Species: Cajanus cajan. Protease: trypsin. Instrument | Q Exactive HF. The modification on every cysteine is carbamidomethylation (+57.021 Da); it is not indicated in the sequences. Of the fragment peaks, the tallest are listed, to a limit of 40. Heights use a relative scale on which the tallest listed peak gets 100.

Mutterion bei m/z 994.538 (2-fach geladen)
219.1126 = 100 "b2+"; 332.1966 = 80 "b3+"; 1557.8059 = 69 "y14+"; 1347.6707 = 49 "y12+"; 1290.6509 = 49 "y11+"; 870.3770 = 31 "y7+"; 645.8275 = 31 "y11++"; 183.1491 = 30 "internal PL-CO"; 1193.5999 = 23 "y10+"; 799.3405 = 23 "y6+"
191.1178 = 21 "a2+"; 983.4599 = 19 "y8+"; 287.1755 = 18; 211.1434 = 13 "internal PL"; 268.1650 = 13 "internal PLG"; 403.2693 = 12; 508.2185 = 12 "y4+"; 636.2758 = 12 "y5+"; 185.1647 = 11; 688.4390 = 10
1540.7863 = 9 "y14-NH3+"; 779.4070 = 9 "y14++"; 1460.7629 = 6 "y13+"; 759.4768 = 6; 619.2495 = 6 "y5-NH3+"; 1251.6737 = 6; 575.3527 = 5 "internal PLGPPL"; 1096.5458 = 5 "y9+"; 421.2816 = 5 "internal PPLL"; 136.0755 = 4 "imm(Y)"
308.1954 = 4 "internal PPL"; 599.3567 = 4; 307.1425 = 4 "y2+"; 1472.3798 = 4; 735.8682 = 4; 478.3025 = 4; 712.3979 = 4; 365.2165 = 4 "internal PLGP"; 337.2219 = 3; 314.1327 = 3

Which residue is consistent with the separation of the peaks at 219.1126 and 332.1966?
The peaks are 113.0840 apart, matching leucine or isoleucine (L/I) with residue mass 113.0841.

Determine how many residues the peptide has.
18 residues long.

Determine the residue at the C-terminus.
Lysine (K).

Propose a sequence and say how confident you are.
FALVPLGPPLLAYQSNCK
Match confidence: very strong

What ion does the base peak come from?
The peak at m/z 219.1126 is b2+: the first 2 residues (FA), charge 1+.

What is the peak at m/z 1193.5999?
Peak m/z 1193.5999 -> y10+: the last 10 residues (PLLAYQSNCK), charge 1+.

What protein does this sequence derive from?
Rubisco LSMT substrate-binding domain-containing protein (KK1_034196, A0A151RP58), residues 269 to 286.